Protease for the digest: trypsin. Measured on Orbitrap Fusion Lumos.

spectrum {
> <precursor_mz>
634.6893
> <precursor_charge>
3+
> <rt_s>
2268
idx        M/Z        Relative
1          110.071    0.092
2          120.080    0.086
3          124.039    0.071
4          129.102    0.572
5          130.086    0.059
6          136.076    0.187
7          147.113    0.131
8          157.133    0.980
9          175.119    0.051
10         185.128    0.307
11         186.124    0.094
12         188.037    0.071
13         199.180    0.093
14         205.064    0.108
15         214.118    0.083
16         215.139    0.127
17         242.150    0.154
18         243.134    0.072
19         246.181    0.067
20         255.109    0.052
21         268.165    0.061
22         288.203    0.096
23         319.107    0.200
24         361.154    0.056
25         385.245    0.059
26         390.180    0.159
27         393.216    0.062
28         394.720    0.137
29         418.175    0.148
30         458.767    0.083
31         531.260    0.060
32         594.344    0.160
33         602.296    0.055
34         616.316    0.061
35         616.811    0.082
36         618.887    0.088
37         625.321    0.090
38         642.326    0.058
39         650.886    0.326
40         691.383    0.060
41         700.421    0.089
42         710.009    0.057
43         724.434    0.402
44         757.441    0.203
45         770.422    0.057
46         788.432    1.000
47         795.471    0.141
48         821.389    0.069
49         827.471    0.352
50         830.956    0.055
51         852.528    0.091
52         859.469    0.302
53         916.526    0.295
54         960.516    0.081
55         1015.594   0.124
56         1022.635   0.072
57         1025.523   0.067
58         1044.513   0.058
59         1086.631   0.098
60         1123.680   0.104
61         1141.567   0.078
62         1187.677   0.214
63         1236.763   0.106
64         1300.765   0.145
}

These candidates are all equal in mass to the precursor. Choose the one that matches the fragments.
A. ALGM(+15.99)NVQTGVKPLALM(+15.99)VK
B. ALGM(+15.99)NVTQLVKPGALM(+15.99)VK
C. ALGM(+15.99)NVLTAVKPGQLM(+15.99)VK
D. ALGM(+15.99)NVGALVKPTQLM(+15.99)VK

Choice C, ALGM(+15.99)NVLTAVKPGQLM(+15.99)VK.

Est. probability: 0.99
Interpreted peaks: y7 (788.432); a2 (157.133); y1-H2O (129.102); y7-CH4SO (724.434); y16-CH4SO++ (827.471); y12++ (650.886); b2 (185.128); y16++ (859.469); y8 (916.526); y11 (1187.677); y14++ (757.441); int(GM(+15.99)N) (319.107); y11++ (594.344); b3 (242.150); int(GM(+15.99)NV) (418.175); y12 (1300.765); y7++ (394.720); y1 (147.113); int(LT) (215.139); y9 (1015.594); int(GM(+15.99)) (205.064); y12-CH4SO (1236.763); y11-CH4SO (1123.680); y10 (1086.631); int(NV-CO) (186.124); y8-CH4SO (852.528); y13++ (700.421); y12-CH4SO++ (618.887); y8++ (458.767); int(NV) (214.118); y10-CH4SO (1022.635); y2 (246.181); y3 (393.216); y6 (691.383); y1-NH3 (130.086); int(VLTA) (385.245); int(PGQLM(+15.99)V) (642.326); int(M(+15.99)NV) (361.154); b6 (602.296); y15++ (830.956)